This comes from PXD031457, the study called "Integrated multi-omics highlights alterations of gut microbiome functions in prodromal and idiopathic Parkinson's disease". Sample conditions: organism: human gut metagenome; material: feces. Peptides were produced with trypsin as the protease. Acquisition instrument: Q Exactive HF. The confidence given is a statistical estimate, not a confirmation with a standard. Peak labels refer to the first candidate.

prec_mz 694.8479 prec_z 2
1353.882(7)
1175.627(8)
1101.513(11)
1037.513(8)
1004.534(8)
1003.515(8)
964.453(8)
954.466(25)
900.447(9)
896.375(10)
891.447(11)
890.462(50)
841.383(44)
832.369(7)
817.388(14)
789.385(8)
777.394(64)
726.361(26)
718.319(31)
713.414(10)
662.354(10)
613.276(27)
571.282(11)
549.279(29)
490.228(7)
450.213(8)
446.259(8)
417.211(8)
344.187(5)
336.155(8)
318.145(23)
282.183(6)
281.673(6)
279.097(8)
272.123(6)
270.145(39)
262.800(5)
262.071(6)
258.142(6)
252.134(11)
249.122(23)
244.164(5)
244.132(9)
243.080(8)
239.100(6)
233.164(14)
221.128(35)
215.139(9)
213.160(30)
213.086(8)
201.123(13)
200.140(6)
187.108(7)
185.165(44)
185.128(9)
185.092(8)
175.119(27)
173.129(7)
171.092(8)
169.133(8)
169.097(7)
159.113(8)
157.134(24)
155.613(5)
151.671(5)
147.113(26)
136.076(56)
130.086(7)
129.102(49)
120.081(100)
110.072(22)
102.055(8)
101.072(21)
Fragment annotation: 175.119 is y1 +R, 450.213 is y3 +M[Oxidation]Q, 613.276 is y4 +Y, 726.361 is y5 +I, 841.383 is y6 +D, 954.466 is y7 +I, 187.108 is b2 +VS, 549.279 is y4-CH4SO, 777.394 is y6-CH4SO, 169.097 is b2-H2O, 270.145 is b3-H2O, 417.211 is b4-H2O, 159.113 is a2, 318.145 is internal STF-H2O, 336.155 is internal STF, 101.072 is imm. Q, 120.081 is imm. F, 136.076 is imm. Y
Putative peptide: VSTFIDIYM[Oxidation]QR - 99%
PTMs: oxidation on M9
Elemental formula: C62H97N15O19S
Error: +0.5 ppm
Share of listed intensity explained: 43%
Backbone bonds with an ion: 7 of 10
Observed mass: 1387.681 Da
Residues the ladder does not order: V1-S2, T3-F4, M9-Q10